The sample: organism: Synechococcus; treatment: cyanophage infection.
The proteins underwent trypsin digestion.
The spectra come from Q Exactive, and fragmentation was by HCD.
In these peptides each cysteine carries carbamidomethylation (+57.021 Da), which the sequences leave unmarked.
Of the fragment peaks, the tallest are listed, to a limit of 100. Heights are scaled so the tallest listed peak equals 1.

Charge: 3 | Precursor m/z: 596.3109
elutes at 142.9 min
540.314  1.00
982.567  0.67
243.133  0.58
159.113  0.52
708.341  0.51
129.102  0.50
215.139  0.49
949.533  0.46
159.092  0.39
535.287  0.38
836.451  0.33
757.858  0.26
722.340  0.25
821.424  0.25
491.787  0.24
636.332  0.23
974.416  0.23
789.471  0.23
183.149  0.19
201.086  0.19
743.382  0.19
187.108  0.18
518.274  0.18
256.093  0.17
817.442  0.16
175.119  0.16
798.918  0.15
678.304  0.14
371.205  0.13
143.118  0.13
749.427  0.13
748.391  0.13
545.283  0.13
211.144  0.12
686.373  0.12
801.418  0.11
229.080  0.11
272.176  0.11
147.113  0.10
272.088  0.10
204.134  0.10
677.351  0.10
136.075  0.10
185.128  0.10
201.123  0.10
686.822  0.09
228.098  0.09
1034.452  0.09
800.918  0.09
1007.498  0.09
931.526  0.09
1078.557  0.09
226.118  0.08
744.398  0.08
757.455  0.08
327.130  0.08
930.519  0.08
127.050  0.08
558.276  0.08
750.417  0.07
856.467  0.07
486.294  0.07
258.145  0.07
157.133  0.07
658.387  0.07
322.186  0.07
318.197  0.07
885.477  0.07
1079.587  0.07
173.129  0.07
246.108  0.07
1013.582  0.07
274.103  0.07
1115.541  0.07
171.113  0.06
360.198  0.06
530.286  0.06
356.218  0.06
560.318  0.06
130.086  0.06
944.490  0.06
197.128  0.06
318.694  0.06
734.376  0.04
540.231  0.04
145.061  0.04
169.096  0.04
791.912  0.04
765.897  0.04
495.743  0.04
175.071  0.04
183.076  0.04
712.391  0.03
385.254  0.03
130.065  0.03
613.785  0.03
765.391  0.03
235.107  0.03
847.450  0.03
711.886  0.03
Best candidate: no reliable match
Observed mass: 1785.911 Da